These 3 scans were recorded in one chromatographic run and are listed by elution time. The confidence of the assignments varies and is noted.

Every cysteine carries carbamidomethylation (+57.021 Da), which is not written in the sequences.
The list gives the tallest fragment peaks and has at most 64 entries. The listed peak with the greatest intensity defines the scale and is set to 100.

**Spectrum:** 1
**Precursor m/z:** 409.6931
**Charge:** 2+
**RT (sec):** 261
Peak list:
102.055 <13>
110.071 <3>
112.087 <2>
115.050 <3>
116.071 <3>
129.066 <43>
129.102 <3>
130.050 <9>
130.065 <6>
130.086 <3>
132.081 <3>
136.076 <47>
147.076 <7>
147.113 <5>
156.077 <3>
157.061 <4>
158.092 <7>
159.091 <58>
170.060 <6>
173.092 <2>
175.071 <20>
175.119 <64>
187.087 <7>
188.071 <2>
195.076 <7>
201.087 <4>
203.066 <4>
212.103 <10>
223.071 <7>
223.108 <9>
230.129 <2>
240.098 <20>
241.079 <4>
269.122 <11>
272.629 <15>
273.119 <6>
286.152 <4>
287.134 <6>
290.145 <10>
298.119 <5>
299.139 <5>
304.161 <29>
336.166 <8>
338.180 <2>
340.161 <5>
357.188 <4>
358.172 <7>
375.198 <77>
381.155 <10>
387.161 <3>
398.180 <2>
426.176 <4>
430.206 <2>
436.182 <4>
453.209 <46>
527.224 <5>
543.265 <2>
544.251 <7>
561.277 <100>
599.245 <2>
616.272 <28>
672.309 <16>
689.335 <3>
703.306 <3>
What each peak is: nothing assigned
Best match: no confident match
Neutral mass: 817.372 Da

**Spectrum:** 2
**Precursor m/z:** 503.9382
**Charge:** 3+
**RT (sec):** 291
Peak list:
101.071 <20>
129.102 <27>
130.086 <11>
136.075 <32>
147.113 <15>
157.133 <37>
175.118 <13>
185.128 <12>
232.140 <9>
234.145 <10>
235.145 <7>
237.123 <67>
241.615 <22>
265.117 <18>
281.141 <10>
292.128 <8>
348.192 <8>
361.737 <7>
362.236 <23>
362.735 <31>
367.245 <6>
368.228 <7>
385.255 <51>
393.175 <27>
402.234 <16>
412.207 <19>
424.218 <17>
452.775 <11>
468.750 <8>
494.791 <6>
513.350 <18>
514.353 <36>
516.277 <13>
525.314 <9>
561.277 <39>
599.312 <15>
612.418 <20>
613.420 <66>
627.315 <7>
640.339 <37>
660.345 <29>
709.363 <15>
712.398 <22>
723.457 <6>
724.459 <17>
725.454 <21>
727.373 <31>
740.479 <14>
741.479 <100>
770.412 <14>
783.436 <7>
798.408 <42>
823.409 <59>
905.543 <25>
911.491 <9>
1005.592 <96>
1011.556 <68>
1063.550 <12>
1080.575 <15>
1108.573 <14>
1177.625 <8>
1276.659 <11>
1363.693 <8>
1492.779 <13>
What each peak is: nothing assigned
Best match: not identified
Neutral mass: 1508.793 Da

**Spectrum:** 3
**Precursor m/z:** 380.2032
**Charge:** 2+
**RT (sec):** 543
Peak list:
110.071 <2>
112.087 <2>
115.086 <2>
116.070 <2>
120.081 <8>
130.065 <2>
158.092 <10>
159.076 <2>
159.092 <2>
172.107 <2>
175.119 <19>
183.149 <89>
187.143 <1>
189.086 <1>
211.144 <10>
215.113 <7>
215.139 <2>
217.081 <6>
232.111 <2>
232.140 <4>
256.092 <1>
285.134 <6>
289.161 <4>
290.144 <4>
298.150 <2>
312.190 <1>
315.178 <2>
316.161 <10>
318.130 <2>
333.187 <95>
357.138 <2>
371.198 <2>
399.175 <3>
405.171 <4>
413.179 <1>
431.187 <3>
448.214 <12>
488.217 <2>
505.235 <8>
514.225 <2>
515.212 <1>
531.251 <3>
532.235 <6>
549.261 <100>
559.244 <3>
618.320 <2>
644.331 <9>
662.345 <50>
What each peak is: nothing assigned
Best match: no peptide assigned
Neutral mass: 758.392 Da

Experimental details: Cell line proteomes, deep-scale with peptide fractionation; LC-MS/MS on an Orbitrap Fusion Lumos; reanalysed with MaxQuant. The digesting enzyme was trypsin. Instrument of acquisition: Orbitrap Fusion Lumos.